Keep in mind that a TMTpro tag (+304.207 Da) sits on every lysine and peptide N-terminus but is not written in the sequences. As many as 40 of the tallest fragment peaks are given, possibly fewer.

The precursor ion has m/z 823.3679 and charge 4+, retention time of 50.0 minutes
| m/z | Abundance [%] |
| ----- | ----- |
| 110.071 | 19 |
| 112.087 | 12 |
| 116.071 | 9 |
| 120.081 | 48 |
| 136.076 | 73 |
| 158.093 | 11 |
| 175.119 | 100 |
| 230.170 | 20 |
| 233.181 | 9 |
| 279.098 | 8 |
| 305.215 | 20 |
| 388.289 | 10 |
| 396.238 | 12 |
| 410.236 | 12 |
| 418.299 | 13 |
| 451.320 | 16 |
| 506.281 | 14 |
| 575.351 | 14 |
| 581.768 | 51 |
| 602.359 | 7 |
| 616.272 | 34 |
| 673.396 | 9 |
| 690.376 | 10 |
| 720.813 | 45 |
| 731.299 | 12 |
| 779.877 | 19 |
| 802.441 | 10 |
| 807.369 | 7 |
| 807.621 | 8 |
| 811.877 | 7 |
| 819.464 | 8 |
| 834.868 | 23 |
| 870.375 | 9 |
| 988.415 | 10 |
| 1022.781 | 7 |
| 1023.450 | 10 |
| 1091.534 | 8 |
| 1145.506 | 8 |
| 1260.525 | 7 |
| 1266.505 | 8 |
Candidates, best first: {"RSAAEM[Oxidation]YGSSFDLDYDFQRDYYDR": "good, 90%"}
Chemical formula: C138[13C]7H205N35[15N]2O49S | Share of listed intensity explained: 72% | Cleavages seen: 7 of 23 | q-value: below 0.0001 | Organism: Homo sapiens | Observed mass: 3289.442 Da
Interpreted peaks: [(112.087, "immonium R-NH3"), (120.081, "immonium F"), (136.076, "immonium Y"), (158.093, "y1-NH3"), (175.119, "y1"), (279.098, "int(DY)"), (305.215, "cleaved tag"), (410.236, "b5^2"), (581.768, "y8^2"), (602.359, "b3-NH3"), (616.272, "y4"), (673.396, "b4-NH3"), (720.813, "y10^2"), (731.299, "y5"), (802.441, "b5-NH3"), (807.369, "p-CH4SO^4"), (807.621, "p-CH4SO^4 isotope"), (811.877, "b12^2"), (819.464, "b5"), (834.868, "y12^2"), (870.375, "y6-NH3"), (1145.506, "y8-NH3"), (1260.525, "y9-NH3")]

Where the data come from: Source species: Homo sapiens. The sample: strain: LNCaP; material: nuclear lysate. The proteins were cleaved with trypsin. The spectra come from Orbitrap Exploris 480, and fragmentation was by HCD.